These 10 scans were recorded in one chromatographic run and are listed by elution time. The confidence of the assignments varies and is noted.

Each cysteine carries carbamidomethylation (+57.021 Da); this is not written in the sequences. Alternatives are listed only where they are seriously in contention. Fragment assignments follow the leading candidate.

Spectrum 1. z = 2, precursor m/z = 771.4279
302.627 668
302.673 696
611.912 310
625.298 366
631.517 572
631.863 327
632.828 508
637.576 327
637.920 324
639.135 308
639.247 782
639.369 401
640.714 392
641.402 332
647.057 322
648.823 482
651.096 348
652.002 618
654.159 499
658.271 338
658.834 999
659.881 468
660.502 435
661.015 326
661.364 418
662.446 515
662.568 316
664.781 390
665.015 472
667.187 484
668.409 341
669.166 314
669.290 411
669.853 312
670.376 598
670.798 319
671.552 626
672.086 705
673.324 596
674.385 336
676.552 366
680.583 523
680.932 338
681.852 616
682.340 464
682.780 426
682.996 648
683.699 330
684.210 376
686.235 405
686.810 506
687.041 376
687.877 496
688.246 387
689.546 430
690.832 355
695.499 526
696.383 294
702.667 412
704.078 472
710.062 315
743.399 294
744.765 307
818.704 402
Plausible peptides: unknown

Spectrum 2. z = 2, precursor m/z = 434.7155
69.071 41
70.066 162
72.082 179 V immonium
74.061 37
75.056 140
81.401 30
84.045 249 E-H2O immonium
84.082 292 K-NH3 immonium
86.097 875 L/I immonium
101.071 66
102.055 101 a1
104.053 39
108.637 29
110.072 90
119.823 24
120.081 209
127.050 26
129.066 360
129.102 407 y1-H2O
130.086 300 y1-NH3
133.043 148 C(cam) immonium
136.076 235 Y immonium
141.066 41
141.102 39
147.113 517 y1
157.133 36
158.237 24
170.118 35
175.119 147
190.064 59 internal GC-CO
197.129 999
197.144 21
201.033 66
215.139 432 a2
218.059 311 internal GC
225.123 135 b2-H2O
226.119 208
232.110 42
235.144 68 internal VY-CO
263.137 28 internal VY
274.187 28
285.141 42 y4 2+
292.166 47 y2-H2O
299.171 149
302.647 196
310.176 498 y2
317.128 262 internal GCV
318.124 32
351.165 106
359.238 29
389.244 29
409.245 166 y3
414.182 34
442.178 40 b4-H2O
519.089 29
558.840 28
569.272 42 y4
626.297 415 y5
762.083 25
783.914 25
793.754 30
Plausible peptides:
- EIGCVYK: 90%

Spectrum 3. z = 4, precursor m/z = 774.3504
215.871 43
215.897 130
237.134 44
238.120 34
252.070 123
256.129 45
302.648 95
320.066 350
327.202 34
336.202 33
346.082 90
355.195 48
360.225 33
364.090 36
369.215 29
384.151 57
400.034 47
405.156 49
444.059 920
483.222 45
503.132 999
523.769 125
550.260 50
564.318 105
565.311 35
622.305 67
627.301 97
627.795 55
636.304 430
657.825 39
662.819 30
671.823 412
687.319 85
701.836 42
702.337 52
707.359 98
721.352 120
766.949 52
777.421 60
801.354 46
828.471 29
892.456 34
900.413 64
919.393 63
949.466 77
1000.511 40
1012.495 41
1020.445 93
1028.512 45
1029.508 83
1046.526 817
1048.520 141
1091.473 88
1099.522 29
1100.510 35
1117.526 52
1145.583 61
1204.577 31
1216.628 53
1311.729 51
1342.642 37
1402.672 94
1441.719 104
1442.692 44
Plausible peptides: no peptide assigned

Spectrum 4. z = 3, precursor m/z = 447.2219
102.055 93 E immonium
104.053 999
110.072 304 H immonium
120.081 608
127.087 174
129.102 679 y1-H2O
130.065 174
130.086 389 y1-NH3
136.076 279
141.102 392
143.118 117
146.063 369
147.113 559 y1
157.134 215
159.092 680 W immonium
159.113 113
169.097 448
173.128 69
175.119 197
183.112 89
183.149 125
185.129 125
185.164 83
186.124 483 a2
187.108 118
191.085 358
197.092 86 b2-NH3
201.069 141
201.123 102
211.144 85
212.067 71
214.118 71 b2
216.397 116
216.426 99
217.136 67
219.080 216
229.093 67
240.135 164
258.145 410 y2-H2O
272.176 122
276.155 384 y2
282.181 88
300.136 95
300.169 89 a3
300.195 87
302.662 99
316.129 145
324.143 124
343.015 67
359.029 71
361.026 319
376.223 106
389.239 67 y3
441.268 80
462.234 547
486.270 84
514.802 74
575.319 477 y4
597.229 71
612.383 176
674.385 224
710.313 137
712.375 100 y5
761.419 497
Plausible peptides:
- NVNNWHWIEK: 95%

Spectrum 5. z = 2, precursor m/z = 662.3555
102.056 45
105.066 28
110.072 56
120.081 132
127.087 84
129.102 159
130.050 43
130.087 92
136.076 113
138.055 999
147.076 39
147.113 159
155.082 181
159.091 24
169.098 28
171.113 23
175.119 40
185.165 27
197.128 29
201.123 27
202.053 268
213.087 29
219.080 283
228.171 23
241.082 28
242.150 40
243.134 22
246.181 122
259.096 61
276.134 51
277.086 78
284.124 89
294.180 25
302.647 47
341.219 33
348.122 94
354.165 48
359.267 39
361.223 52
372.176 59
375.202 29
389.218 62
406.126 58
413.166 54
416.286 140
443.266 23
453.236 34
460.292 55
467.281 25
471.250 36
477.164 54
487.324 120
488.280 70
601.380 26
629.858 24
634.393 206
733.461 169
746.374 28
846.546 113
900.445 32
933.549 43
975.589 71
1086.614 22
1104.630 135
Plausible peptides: unassigned
Some peaks fit a peptide that may have been co-isolated: AM[Oxidation]EELVFAGLVK [z=2] - 147.113 (y1); 219.080 (b2); 246.181 (y2); 348.122 (b3); 359.267 (y3); 416.286 (y4); 477.164 (b4); 487.324 (y5); 634.393 (y6); 733.461 (y7); 846.546 (y8); 975.589 (y9); 1104.630 (y10)

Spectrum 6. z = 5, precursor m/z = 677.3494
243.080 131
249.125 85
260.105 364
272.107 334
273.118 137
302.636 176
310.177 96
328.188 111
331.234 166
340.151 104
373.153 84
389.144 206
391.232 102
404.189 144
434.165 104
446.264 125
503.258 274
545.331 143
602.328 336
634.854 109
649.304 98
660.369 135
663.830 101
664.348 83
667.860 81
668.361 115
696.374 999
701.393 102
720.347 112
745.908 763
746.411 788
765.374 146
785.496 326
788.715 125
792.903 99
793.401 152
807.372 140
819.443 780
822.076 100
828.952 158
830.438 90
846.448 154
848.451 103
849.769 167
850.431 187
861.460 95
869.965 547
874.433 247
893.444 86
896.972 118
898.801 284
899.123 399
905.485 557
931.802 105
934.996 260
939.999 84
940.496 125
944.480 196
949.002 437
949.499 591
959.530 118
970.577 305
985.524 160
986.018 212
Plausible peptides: no peptide assigned

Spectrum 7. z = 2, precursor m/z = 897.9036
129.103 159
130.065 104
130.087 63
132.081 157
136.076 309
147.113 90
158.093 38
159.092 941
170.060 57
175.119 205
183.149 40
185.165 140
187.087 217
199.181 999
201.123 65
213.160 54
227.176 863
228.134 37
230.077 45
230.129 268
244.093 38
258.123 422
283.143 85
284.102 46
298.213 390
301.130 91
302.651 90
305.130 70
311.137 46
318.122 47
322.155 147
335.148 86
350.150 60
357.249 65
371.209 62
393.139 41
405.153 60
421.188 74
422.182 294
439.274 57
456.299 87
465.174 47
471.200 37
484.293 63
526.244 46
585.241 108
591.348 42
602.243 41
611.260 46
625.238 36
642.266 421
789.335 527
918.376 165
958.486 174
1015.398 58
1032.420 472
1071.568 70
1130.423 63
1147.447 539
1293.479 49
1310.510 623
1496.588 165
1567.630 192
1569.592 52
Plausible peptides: none found
Some peaks fit a peptide that may have been co-isolated: LIAWYDNEFGYSCR [z=2] - 175.119 (y1); 227.176 (b2); 298.213 (b3); 335.148 (y2); 422.182 (y3); 484.293 (b4); 585.241 (y4); 642.266 (y5); 789.335 (y6); 918.376 (y7); 1032.420 (y8); 1147.447 (y9); 1310.510 (y10); 1496.588 (y11); 1567.630 (y12)

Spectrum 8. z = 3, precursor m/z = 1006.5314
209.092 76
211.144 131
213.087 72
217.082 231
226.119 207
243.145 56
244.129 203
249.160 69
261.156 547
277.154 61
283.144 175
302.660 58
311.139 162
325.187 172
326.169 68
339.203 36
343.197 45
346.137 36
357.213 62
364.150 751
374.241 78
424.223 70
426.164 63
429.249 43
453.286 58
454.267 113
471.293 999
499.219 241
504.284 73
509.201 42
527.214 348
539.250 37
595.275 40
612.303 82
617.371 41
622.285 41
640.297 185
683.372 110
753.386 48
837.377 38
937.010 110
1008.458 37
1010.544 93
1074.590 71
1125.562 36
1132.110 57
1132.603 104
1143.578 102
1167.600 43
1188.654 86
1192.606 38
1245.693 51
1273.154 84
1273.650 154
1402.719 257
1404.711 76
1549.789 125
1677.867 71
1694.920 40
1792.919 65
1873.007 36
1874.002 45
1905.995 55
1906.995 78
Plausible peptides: no reliable match

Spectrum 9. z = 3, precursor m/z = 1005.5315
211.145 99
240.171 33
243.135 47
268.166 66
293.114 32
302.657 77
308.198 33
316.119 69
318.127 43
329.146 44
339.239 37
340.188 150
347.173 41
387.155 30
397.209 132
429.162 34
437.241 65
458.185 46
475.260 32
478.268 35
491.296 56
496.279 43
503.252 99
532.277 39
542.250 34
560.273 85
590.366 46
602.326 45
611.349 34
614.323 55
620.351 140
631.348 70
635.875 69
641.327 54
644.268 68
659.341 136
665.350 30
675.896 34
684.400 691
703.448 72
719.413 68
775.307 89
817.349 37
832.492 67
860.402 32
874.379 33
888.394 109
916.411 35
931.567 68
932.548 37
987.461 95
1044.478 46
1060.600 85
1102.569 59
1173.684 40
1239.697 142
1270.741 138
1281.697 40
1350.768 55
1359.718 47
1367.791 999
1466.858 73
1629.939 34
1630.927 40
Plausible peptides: no peptide assigned

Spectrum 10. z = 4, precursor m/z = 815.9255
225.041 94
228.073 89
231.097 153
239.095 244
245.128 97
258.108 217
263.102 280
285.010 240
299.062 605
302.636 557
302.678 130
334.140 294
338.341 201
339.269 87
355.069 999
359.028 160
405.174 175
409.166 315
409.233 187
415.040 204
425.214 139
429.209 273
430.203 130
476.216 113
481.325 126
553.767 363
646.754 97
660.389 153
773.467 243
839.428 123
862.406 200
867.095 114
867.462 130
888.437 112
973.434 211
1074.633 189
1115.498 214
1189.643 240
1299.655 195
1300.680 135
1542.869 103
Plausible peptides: no reliable match

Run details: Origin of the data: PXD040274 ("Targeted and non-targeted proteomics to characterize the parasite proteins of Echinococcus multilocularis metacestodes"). Sample species: Echinococcus multilocularis. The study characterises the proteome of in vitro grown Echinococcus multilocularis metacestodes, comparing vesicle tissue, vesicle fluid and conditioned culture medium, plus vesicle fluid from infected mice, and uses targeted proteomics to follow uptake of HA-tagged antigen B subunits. Sample conditions: material: metacestode vesicle tissue; method: nanoLC C18, Q Exactive, data-dependent label-free. The protease here was trypsin. The fragmentation method was HCD.